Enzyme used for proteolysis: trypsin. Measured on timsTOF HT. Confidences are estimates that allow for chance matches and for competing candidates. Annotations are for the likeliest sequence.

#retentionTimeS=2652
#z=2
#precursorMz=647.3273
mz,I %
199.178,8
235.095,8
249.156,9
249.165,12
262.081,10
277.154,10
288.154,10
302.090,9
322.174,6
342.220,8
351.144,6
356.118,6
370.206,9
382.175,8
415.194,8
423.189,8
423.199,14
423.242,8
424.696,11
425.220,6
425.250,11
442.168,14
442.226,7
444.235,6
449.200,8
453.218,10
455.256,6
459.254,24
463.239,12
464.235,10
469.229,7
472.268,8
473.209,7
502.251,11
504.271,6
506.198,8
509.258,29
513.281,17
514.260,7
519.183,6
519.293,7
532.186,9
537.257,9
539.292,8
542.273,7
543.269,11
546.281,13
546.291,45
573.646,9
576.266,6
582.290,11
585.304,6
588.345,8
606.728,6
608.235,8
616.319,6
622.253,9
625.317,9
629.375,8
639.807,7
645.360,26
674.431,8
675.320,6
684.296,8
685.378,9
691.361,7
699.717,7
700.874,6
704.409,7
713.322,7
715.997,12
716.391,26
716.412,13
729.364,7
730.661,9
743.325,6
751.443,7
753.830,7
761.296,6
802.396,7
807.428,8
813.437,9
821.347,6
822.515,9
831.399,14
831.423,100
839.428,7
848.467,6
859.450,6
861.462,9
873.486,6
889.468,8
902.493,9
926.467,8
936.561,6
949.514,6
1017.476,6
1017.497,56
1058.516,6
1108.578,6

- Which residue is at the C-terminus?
  It is lysine (K).

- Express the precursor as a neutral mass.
  1292.640 Da, calculated as (m/z − 1.00728) × 2.

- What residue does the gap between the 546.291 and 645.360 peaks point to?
  The distance between the peaks is 99.069, which fits the residue mass of valine (V), 99.068.

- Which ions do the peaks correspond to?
  459.254,y4
546.291,y5 +S
645.360,y6 +V
716.391,y7 +A
831.423,y8 +D
1017.497,y9 +W
509.258,y9++
277.154,b2 +YL
463.239,b3 +W
442.226,y4-NH3
249.156,a2

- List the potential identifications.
  YLWDAVSPNTK
Conf.: 0.99

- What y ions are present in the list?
  y4, y5, y6, y7, y8 and y9.

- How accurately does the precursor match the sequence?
  Since the calculated m/z is 647.3273, the error works out to 0.0 ppm.